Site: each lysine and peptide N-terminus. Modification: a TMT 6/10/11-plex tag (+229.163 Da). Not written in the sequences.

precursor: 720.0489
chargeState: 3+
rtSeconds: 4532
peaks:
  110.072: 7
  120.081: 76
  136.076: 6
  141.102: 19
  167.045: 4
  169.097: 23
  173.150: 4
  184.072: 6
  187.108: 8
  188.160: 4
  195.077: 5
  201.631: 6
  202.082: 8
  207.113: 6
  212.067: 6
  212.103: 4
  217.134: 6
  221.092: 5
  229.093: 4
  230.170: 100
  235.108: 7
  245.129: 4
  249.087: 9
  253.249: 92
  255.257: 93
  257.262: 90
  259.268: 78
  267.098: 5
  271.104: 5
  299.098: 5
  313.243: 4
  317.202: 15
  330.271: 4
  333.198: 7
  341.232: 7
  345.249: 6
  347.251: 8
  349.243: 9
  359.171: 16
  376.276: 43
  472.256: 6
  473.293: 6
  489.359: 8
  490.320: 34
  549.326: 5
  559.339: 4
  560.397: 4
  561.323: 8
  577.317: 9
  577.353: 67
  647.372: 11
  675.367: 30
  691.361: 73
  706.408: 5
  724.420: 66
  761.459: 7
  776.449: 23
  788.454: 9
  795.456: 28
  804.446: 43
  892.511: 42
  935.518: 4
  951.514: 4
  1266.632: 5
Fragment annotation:
376.276: y1+ +K
490.320: y2+ +N
577.353: y3+ +S
724.420: y4+ +F
795.456: y5+ +A
892.511: y6+ +P
317.202: b1+ +S
577.317: b3+ +P[+15.9949]F
691.361: b4+ +N
804.446: b5+ +I
951.514: b6+ +F
1266.632: b9+ +SNN
473.293: y2-NH3+
559.339: y3-H2O+
706.408: y4-H2O+
549.326: a3+
776.449: a5+
120.081: imm F
230.170: intact tag
Possible identities:
1. SP[+15.9949]FNIFSNNPAFSNK (prob. 70%)

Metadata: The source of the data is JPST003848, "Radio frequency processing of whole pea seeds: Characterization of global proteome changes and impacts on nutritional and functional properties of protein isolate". Material from Lathyrus oleraceus subsp. oleraceus was analysed. Enzyme: trypsin. The spectra were recorded on Q Exactive.